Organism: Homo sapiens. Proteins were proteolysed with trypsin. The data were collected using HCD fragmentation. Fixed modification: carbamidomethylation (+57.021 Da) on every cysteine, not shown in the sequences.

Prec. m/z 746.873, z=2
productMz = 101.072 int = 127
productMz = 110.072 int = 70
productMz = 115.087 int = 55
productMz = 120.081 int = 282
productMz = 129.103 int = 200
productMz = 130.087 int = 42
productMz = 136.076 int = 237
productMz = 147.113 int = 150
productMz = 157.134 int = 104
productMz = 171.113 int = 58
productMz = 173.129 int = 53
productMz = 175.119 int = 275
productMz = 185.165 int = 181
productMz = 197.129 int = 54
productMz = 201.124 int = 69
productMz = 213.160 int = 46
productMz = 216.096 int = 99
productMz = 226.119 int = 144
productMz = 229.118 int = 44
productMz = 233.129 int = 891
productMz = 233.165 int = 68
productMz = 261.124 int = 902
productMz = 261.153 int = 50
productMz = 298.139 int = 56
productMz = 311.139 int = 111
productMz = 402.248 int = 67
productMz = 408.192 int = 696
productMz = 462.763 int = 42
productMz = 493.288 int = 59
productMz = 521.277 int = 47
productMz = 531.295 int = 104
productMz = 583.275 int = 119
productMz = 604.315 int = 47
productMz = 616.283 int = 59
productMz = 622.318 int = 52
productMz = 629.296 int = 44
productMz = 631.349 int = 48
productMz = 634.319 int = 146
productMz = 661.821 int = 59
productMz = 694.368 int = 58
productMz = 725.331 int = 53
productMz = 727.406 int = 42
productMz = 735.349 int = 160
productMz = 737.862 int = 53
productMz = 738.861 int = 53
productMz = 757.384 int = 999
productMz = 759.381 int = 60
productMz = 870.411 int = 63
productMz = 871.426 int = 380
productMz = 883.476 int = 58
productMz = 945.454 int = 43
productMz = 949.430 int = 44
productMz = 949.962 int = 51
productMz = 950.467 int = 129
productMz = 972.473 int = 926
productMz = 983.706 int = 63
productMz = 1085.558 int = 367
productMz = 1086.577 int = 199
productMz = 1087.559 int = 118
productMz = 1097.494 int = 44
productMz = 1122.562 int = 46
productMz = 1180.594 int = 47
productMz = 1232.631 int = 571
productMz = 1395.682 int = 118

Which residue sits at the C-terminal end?
Residue: arginine (R).

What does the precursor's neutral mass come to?
1491.731 Da, found by subtracting 1.00728 from the m/z and multiplying the difference by 2.

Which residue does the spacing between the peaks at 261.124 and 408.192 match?
They sit 147.068 apart, and that matches phenylalanine (F) (residue mass 147.068).

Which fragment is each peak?
175.119 = y1+ +R | 402.248 = y4+ +AGV | 531.295 = y5+ +E | 757.384 = y7+ +PE | 871.426 = y8+ +N | 972.473 = y9+ +T | 1085.558 = y10+ +I | 1232.631 = y11+ +F | 1395.682 = y12+ +Y | 261.124 = b2+ +PY | 408.192 = b3+ +F | 521.277 = b4+ +I | 622.318 = b5+ +T | 604.315 = b5-H2O+ | 233.129 = a2+ | 737.862 = p-H2O++ | 216.096 = internal TN | 311.139 = internal YF | 583.275 = internal PEEAGV | 120.081 = immonium F | 136.076 = immonium Y

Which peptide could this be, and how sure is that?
{"PYFITNPEEAGVR": 0.99}

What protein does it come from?
N-acyl-phosphatidylethanolamine-hydrolyzing phospholipase D (NAPEPLD, Q6IQ20), residues 109 to 121.

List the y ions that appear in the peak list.
y1, y4, y5, y7, y8, y9, y10, y11 and y12.

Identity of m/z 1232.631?
The ion observed at m/z 1232.631 is y11+. It represents the last 11 residues (FITNPEEAGVR), charge 1+.

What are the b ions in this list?
b2, b3, b4 and b5.